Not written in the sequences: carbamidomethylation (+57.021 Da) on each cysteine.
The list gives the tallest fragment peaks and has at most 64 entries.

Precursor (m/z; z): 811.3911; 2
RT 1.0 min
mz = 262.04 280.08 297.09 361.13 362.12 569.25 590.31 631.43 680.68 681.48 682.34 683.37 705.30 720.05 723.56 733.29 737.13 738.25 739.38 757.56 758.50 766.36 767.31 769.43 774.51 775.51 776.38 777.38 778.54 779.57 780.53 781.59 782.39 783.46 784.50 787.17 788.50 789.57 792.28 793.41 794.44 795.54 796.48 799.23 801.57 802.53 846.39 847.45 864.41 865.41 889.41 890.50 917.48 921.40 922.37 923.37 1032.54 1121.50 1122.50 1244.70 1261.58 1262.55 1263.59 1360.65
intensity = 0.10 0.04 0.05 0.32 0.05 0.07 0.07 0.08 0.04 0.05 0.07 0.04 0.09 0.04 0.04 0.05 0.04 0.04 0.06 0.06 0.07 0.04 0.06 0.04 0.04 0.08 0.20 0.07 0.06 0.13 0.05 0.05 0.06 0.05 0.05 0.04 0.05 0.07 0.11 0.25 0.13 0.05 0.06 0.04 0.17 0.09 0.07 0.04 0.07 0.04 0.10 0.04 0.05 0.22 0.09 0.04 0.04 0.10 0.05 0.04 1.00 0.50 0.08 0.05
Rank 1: M(ox)NVPFQLADNTLDK
Chance of being right: 99%
Precursor mass error: -8.7 ppm
Matched intensity: 47%
Backbone bonds with an ion: 5 of 13
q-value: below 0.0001
Fragment matches:
262.04 → b2 or y2
361.13 → b3
362.12 → b3 isotope
590.31 → y5
631.43 → y11(2+)
705.30 → y6
733.29 → b6
776.38 → y7
777.38 → y7 isotope
846.39 → b7
847.45 → b7 isotope
889.41 → y8
890.50 → y8 isotope
917.48 → b8
1032.54 → b9
1261.58 → y11
1262.55 → y11 isotope

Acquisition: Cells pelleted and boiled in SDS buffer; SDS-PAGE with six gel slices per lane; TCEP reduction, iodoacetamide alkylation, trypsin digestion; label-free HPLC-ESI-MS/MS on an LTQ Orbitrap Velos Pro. The proteins were cleaved with trypsin. These spectra were measured on LTQ Orbitrap Velos. Expect fragment mass errors of up to 0.5 m/z.